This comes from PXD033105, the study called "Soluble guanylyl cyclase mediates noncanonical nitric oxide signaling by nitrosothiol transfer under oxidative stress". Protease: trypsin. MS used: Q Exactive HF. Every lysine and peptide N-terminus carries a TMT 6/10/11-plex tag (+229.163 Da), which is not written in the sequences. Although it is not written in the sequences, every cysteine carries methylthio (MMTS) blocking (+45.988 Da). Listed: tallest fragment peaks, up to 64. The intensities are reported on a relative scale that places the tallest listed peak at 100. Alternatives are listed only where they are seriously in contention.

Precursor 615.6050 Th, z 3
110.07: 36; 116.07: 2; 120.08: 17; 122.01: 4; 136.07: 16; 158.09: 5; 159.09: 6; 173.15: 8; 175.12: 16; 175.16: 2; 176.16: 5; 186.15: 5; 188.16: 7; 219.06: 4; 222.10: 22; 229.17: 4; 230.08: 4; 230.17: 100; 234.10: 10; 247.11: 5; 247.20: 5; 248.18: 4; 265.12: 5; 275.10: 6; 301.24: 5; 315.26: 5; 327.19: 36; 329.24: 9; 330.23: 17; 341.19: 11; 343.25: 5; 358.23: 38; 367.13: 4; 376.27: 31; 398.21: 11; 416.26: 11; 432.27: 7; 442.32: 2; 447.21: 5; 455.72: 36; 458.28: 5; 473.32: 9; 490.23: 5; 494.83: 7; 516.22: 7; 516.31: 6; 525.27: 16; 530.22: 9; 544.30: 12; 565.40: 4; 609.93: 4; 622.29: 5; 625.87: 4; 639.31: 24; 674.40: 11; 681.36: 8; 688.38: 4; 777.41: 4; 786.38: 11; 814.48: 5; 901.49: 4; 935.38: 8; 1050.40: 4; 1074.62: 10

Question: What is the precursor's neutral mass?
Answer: A neutral mass of 1843.793 Da follows from (m/z − 1.00728) × 3.

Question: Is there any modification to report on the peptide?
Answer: Nope.

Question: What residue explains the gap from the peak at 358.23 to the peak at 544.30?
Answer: The residue mass of tryptophan (W) is 186.08, which matches the gap of 186.07.

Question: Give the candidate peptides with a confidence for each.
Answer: QWHNDCFNCK 99%

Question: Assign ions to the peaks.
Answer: immonium H (110.07), immonium F (120.08), immonium W (159.09), internal ND (230.08), cleaved tag (230.17), a1 (330.23), b3^2 (341.19), b1 (358.23), internal HND (367.13), y1 (376.27), b4^2 (398.21), b5-17^2 (447.21), b5^2 (455.72), a2 (516.31), y2 (525.27), b6^2 (530.22), b2 (544.30), precursor-17^3 (609.93), y3-17 (622.29), y3 (639.31), b3 (681.36), y4 (786.38), y5 (935.38), y6 (1050.40)

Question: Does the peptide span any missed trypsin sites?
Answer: Zero.

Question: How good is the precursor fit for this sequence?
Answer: m/z (calc) = 615.6083; error = -5.4 ppm.